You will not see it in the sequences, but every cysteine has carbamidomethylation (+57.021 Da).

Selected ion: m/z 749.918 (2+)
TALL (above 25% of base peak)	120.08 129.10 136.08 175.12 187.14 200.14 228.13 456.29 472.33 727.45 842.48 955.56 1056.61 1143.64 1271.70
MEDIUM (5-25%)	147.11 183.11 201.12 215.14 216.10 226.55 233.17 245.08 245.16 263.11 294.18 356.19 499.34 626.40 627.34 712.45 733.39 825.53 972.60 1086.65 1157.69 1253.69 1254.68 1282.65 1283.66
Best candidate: NIQSTIDTGLPAIR - possible; else NIQSTIDTGLPALR - possible
Mass alone cannot separate the I and L versions.
Precursor neutral mass: 1497.821 Da
Assignments, assuming the first: y1+ (175.12), TI-CO internal (187.14), a2+ (200.14), TI internal (215.14), QS internal (216.10), b2+ (228.13), b3+ (356.19), y4+ (456.29), y6+ (626.40), y7+ (727.45), y8+ (842.48), y9+ (955.56), y10+ (1056.61), y11+ (1143.64), y12-H2O+ (1253.69), y12-NH3+ (1254.68), y12+ (1271.70)

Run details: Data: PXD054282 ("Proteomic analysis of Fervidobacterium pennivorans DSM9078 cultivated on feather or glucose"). Species of origin: Fervidobacterium pennivorans DSM 9078. Sample conditions: strain: DSM 9078; genome: CP003260. Peptides were produced with trypsin as the protease. Spectra were acquired on Orbitrap Exploris 480.